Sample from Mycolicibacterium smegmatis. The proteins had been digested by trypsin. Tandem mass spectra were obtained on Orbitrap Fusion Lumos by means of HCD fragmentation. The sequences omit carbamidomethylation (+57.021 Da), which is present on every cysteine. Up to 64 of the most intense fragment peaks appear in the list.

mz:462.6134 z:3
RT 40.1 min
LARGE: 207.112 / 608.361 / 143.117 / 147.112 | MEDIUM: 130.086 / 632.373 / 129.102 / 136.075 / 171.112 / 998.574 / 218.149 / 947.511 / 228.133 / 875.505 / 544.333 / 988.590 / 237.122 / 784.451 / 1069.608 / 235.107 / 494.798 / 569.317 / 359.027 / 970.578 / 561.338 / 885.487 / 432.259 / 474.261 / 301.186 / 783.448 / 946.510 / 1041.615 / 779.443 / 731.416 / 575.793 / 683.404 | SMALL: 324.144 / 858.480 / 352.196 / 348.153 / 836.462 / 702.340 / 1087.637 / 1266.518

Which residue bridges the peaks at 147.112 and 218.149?
The interval measures 71.037 and matches alanine (A), residue mass 71.037.

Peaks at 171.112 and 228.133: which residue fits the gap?
The observed gap, 57.021, agrees with the residue mass of glycine (G), 57.021.

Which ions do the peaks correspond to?
y1 +K	147.112
y2 +A	218.149
y6	632.373
y8 +SR	875.505
y9 +L	988.590
y9^2	494.798
y10^2 +V	544.333
y12^2 +GA	608.361
b2 +AV	171.112
b3 +G	228.133
b10	998.574
y1-H2O	129.102
y1-NH3	130.086
y8-NH3	858.480
y9-H2O	970.578
a2	143.117

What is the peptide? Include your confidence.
{"AVGAVLSRFPGLAK": 0.99}
Further peaks fit a co-eluting peptide: SGFAFIGPK/2 at m/z 462.25, with y3 301.186, y5 561.338, y7 779.443, y8 836.462